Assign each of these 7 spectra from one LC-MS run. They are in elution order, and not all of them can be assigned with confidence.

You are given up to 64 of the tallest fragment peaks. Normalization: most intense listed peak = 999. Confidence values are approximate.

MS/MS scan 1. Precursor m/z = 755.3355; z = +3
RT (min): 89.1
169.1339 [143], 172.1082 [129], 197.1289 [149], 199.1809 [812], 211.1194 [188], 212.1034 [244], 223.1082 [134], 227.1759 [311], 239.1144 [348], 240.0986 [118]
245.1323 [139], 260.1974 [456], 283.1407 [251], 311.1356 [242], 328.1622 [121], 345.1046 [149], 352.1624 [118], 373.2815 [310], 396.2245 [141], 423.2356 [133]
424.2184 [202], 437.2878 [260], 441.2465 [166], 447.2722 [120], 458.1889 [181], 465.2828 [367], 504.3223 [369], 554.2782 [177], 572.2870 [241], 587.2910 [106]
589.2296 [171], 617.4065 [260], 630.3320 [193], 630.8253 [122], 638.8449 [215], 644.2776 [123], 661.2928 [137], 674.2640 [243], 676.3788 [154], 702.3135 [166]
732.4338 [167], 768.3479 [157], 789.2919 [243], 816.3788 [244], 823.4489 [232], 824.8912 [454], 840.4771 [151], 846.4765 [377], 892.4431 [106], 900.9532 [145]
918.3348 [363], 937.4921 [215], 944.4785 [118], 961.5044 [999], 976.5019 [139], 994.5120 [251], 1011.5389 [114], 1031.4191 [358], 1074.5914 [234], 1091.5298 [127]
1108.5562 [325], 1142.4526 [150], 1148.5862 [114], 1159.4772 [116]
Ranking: {"QQAIMPGQSYQLEDGSC[+45.9877]SFK selected as M+1": "fairly high"}
Fragment matches:
m/z 239.1144: b(2)-H2O
m/z 240.0986: b(2)-NH3
m/z 283.1407: PGQ internal
m/z 311.1356: b(3)-NH3
m/z 328.1622: b(3)
m/z 423.2356: b(4)-H2O
m/z 424.2184: b(4)-NH3
m/z 441.2465: b(4)
m/z 554.2782: b(5)-H2O
m/z 572.2870: b(5)
m/z 661.2928: PGQSYQ internal
m/z 674.2640: y(6)
m/z 789.2919: y(7)
m/z 918.3348: y(8)
m/z 1031.4191: y(9)
m/z 1142.4526: y(10)-NH3
m/z 1159.4772: y(10)

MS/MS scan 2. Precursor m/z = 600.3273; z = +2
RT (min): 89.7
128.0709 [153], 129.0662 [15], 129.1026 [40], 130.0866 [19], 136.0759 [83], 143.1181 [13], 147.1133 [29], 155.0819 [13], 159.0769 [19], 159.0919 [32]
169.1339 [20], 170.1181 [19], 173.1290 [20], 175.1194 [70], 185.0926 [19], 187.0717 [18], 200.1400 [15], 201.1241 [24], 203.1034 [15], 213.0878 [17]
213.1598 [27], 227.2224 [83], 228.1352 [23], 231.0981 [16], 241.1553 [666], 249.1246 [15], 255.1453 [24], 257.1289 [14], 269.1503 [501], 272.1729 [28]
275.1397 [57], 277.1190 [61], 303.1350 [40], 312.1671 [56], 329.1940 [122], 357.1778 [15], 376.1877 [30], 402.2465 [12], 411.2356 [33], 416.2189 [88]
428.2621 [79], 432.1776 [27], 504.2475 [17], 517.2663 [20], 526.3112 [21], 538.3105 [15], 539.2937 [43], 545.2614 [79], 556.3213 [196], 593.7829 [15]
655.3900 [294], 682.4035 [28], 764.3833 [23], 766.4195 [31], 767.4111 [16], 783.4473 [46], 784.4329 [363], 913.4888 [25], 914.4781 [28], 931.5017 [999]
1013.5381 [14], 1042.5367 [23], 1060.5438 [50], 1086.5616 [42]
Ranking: {"[+26.0157]-LEFEVQVGPR": "fairly high"}
Fragment matches:
m/z 155.0819: GP internal
m/z 175.1194: y(1)
m/z 200.1400: VQ-CO internal
m/z 228.1352: VQ internal
m/z 241.1553: a(2)
m/z 249.1246: EF-CO internal
m/z 255.1453: y(2)-NH3
m/z 269.1503: b(2)
m/z 272.1729: y(2)
m/z 277.1190: EF internal
m/z 312.1671: y(3)-NH3
m/z 329.1940: y(3)
m/z 357.1778: EVQ internal
m/z 376.1877: FEV internal
m/z 411.2356: y(4)-NH3
m/z 416.2189: b(3)
m/z 428.2621: y(4)
m/z 504.2475: FEVQ internal
m/z 517.2663: a(4)
m/z 539.2937: y(5)-NH3
m/z 545.2614: b(4)
m/z 556.3213: y(5)
m/z 655.3900: y(6)
m/z 766.4195: y(7)-H2O
m/z 767.4111: y(7)-NH3
m/z 784.4329: y(7)
m/z 913.4888: y(8)-H2O
m/z 914.4781: y(8)-NH3
m/z 931.5017: y(8)
m/z 1042.5367: y(9)-H2O
m/z 1060.5438: y(9)

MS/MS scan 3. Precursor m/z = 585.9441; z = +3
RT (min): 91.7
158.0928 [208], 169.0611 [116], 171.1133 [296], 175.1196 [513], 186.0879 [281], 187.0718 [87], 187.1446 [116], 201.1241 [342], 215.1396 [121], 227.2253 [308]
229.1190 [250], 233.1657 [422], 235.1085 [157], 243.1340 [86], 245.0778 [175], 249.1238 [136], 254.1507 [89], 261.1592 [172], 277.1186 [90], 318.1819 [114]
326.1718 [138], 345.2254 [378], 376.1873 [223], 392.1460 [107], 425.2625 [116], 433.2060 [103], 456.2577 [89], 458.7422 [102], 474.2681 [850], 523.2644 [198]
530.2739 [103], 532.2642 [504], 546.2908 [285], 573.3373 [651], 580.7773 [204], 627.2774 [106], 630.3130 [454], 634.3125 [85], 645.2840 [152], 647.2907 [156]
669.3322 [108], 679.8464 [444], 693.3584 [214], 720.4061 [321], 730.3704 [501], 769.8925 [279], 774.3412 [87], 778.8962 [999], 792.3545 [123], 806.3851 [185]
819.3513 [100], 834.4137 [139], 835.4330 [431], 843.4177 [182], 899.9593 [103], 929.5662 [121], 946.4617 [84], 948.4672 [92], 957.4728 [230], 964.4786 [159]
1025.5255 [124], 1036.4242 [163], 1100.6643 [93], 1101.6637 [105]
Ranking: {"N[+0.9840]KDQGTFEDFVEGLR": "medium", "NKDQ[+0.9840]GTFEDFVEGLR": "very low"}
Positional isomers that this scan does not fully resolve.
Fragment matches, assuming the first:
m/z 158.0928: y(1)-NH3
m/z 175.1196: y(1)
m/z 235.1085: b(4)-H2O(2+)
m/z 345.2254: y(3)
m/z 376.1873: FVE internal
m/z 392.1460: FED internal
m/z 433.2060: FVEG internal
m/z 456.2577: y(4)-H2O
m/z 474.2681: y(4)
m/z 573.3373: y(5)
m/z 627.2774: b(6)-H2O
m/z 645.2840: b(6)
m/z 720.4061: y(6)
m/z 774.3412: b(7)-H2O
m/z 792.3545: b(7)
m/z 835.4330: y(7)
m/z 946.4617: y(8)-H2O
m/z 964.4786: y(8)
m/z 1036.4242: b(9)

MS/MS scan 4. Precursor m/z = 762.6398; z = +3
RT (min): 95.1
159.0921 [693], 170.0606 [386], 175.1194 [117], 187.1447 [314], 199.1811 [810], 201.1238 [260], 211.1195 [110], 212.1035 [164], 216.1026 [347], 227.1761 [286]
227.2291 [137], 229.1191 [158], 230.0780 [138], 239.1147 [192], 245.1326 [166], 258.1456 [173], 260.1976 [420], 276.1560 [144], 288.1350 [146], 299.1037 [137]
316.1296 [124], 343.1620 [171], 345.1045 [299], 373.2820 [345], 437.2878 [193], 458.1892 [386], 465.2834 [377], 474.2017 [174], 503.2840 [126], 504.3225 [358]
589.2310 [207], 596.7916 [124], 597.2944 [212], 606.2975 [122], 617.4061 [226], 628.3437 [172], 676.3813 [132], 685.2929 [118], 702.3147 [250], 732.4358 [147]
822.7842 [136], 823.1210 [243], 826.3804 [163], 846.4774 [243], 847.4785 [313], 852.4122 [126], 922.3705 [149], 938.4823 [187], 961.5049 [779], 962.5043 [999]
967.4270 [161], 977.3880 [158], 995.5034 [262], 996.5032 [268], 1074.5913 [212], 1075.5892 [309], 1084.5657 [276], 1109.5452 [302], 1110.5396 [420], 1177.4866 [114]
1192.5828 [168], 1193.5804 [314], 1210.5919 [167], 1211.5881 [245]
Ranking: {"WEQGQADYMGMDSFDNIEK and a sodium ion in place of a proton (+21.982 Da), position not fixed by the fragments": "low"}
Fragment matches:
m/z 159.0921: imm. W
m/z 258.1456: y(2)-H2O
m/z 276.1560: y(2)
m/z 288.1350: a(2)
m/z 316.1296: b(2)
m/z 503.2840: y(4)
m/z 852.4122: y(7)
m/z 977.3880: y(17)-NH3(2+)

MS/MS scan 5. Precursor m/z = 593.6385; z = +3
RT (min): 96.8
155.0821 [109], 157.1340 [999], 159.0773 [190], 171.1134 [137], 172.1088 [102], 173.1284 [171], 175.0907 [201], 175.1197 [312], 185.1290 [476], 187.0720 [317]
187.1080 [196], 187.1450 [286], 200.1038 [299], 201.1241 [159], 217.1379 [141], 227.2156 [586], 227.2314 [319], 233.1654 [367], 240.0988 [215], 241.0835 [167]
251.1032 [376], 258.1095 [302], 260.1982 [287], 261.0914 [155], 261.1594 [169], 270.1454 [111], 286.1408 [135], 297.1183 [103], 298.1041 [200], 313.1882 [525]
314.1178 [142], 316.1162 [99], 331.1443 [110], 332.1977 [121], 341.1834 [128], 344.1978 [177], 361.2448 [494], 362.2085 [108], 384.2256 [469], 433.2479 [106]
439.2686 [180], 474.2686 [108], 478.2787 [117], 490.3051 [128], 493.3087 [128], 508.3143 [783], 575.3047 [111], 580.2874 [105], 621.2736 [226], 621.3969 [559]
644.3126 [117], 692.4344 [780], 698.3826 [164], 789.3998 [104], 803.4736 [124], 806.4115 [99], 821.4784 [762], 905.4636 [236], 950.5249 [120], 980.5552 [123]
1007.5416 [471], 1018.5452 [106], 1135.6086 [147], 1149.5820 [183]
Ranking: {"ALQAMEQGEEALFTIK": "high"}
Molecular formula: C78H127N19O26S
Fragment matches:
m/z 157.1340: a(2)
m/z 159.0773: GE-CO internal
m/z 172.1088: QA-CO internal
m/z 185.1290: b(2)
m/z 187.0720: GE internal
m/z 200.1038: QA internal
m/z 233.1654: LF-CO internal
m/z 240.0988: EQ-H2O internal
m/z 258.1095: EQ internal
m/z 260.1982: y(2)
m/z 261.0914: ME internal
m/z 261.1594: LF internal
m/z 298.1041: GEE-H2O internal
m/z 313.1882: b(3)
m/z 316.1162: GEE internal
m/z 331.1443: QAM internal
m/z 332.1977: ALF internal
m/z 344.1978: LFT-H2O internal
m/z 361.2448: y(3)
m/z 362.2085: LFT internal
m/z 384.2256: b(4)
m/z 433.2479: ALFT internal
m/z 490.3051: y(4)-H2O
m/z 508.3143: y(4)
m/z 621.3969: y(5)
m/z 644.3126: b(6)
m/z 692.4344: y(6)
m/z 803.4736: y(7)-H2O
m/z 821.4784: y(7)
m/z 950.5249: y(8)
m/z 1007.5416: y(9)
m/z 1135.6086: y(10)

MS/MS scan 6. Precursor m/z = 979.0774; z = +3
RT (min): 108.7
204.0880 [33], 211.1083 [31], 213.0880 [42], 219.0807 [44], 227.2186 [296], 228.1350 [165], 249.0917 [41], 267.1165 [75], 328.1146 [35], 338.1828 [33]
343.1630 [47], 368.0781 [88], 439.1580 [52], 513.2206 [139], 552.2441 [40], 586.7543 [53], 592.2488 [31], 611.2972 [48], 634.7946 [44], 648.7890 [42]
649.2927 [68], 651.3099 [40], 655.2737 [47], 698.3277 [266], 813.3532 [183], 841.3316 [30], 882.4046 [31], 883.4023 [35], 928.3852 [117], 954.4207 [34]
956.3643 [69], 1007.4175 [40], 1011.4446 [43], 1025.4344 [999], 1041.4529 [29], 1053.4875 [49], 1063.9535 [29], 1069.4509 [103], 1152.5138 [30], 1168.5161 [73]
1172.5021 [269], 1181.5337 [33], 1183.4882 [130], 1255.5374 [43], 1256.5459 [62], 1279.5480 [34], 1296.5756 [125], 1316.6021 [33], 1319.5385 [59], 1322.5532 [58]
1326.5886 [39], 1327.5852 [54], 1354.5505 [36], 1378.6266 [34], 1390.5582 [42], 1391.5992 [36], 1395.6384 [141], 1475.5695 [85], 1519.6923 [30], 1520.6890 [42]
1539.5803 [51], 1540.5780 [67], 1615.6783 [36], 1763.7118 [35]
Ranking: {"NIDSSDIHEGDLVC[+45.9877]AM[+15.9949]FPDDSSWYR selected as M+1": "fairly high"}
Fragment matches:
m/z 211.1083: b(2)-NH3
m/z 213.0880: PD internal
m/z 219.0807: AM[+15.9949] internal
m/z 228.1350: b(2)
m/z 328.1146: PDD internal
m/z 338.1828: y(2)
m/z 343.1630: b(3)
m/z 368.0781: C[+45.9877]AM[+15.9949] internal
m/z 439.1580: HEGD internal
m/z 513.2206: y(8)(2+)
m/z 586.7543: y(9)(2+)
m/z 592.2488: b(11)(2+)
m/z 611.2972: y(4)
m/z 648.7890: b(12)(2+)
m/z 649.2927: b(12)(2+) M+1
m/z 698.3277: y(5)
m/z 813.3532: y(6)
m/z 882.4046: b(8)
m/z 883.4023: b(8) M+1
m/z 928.3852: y(7)
m/z 1007.4175: y(8)-H2O
m/z 1011.4446: b(9)
m/z 1025.4344: y(8)
m/z 1172.5021: y(9)
m/z 1183.4882: b(11)
m/z 1255.5374: y(10)-CH4SO
m/z 1256.5459: y(10)-CH4SO M+1
m/z 1279.5480: b(12)-NH3
m/z 1296.5756: b(12)
m/z 1319.5385: y(10)
m/z 1378.6266: b(13)-NH3
m/z 1395.6384: b(13)
m/z 1475.5695: y(12)-CH4SO
m/z 1539.5803: y(12)
m/z 1540.5780: y(12) M+1
m/z 1615.6783: b(15)

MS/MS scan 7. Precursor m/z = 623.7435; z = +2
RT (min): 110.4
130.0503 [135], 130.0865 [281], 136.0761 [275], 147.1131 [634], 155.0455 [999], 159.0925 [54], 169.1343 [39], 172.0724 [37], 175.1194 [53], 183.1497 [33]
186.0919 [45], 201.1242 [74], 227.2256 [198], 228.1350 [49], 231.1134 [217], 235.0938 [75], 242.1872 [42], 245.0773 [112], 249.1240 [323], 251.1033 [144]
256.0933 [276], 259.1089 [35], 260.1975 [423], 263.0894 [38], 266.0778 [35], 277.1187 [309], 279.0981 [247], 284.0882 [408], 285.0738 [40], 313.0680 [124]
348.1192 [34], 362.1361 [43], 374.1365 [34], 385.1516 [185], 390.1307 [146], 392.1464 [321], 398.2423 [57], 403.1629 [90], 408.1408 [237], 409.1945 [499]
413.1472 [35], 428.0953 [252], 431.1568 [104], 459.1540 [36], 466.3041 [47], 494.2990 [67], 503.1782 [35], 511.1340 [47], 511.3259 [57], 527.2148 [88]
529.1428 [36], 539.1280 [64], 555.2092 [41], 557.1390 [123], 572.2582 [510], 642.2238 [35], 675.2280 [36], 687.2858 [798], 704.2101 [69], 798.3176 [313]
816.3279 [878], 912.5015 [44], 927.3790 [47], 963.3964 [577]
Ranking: {"GN[-17.0265]EFEDYC[+45.9877]LK": "low"}
Fragment matches:
m/z 130.0865: y(1)-NH3
m/z 136.0761: imm. Y
m/z 147.1131: y(1)
m/z 155.0455: b(2)
m/z 235.0938: C[+45.9877]L-CO internal
m/z 242.1872: y(2)-H2O
m/z 245.0773: ED internal
m/z 249.1240: EF-CO internal
m/z 251.1033: DY-CO internal
m/z 256.0933: a(3)
m/z 259.1089: EF-H2O internal
m/z 260.1975: y(2)
m/z 263.0894: C[+45.9877]L internal
m/z 266.0778: b(3)-H2O
m/z 277.1187: EF internal
m/z 279.0981: DY internal
m/z 284.0882: b(3)
m/z 285.0738: YC[+45.9877]-CO internal
m/z 313.0680: YC[+45.9877] internal
m/z 374.1365: N[-17.0265]EF internal
m/z 390.1307: EDY-H2O internal
m/z 392.1464: FED internal
m/z 403.1629: a(4)
m/z 408.1408: EDY internal
m/z 409.1945: y(3)
m/z 413.1472: b(4)-H2O
m/z 428.0953: DYC[+45.9877] internal
m/z 431.1568: b(4)
m/z 503.1782: N[-17.0265]EFE internal
m/z 555.2092: FEDY internal
m/z 557.1390: EDYC[+45.9877] internal
m/z 572.2582: y(4)
m/z 675.2280: b(6)
m/z 687.2858: y(5)
m/z 798.3176: y(6)-H2O
m/z 816.3279: y(6)
m/z 963.3964: y(7)

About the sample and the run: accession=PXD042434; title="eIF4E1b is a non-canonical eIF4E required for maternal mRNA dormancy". Sample origin: Danio rerio. Digestion protease: trypsin. The method of fragmentation was HCD.